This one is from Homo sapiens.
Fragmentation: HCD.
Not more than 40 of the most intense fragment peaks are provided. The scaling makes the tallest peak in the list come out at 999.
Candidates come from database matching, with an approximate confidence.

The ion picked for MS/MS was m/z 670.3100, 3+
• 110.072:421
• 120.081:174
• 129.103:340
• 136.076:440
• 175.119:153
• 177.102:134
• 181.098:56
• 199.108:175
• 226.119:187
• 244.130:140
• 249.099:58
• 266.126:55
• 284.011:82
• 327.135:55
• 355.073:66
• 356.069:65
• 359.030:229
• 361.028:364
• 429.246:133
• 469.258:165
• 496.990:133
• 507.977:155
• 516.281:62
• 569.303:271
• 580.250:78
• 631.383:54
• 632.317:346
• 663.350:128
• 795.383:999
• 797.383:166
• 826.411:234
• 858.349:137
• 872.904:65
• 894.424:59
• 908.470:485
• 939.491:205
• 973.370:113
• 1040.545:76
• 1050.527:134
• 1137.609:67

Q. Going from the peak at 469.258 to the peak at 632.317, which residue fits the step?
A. Gap of 163.059 observed, consistent with residue mass 163.063 for tyrosine (Y).

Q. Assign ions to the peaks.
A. 175.119 y1 +R; 469.258 y3 +FF; 632.317 y4 +Y; 795.383 y5 +Y; 908.470 y6 +I; 266.126 b2 +HQ; 580.250 b5 +DQA; 858.349 b7 +YD; 973.370 b8 +D; 249.099 b2-NH3; 244.130 internal DK; 327.135 internal YY; 110.072 imm(H); 120.081 imm(F); 136.076 imm(Y)

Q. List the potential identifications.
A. HQDQAYDDKIYYFFR [fairly confident, 90%]

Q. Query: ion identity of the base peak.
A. The identity of the m/z 795.383 peak is y5: the last 5 residues (YYFFR), charge 1+.

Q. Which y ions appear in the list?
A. y1, y3, y4, y5 and y6.